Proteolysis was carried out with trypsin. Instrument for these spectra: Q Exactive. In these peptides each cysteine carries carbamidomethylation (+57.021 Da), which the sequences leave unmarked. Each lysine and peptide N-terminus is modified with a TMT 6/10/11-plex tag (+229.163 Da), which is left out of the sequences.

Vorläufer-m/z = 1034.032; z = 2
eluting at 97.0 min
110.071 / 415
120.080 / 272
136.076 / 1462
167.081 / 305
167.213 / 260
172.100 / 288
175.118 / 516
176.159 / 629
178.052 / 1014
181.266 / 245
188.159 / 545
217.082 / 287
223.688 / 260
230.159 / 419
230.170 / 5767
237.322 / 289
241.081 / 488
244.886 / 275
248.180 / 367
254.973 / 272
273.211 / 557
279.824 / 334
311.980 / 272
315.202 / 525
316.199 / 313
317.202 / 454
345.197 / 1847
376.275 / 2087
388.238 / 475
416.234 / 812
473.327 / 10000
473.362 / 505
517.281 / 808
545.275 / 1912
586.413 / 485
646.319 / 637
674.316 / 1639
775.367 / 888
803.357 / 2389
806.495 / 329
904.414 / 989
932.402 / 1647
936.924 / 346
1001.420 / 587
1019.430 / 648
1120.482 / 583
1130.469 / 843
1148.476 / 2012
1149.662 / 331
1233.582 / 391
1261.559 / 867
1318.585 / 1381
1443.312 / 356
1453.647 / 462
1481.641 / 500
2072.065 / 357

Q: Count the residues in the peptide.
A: 14 residues long.

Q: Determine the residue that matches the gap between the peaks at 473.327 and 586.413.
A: Taking the difference yields 113.086, in agreement with leucine or isoleucine (L/I), residue mass 113.084.

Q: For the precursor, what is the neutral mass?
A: Using (m/z − 1.00728) × 2, the mass is 2066.049 Da.

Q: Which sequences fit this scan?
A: DAEEEESELGYIPK, probability 0.99

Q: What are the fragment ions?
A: [(473.327, "y2"), (230.170, "cleaved tag"), (803.357, "b5"), (376.275, "y1"), (1148.476, "b8"), (545.275, "b3"), (345.197, "b1"), (932.402, "b6"), (674.316, "b4"), (136.076, "Y immonium"), (1318.585, "b10"), (775.367, "a5"), (1261.559, "b9"), (1130.469, "b8-H2O"), (416.234, "b2"), (517.281, "a3"), (1019.430, "b7"), (646.319, "a4"), (1001.420, "b7-H2O"), (1120.482, "a8"), (1481.641, "b11"), (586.413, "y3"), (388.238, "a2"), (1453.647, "a11"), (317.202, "a1"), (806.495, "y5"), (217.082, "int(ES)")]

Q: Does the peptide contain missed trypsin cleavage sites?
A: No site was missed.

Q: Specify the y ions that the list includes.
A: y1, y2, y3 and y5.

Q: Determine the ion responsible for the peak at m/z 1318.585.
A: m/z 1318.585 represents b10, namely the first 10 residues (DAEEEESELG), charge 1+.

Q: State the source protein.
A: YLP motif-containing protein 1 (YLPM1, P49750), residues 2029 to 2042.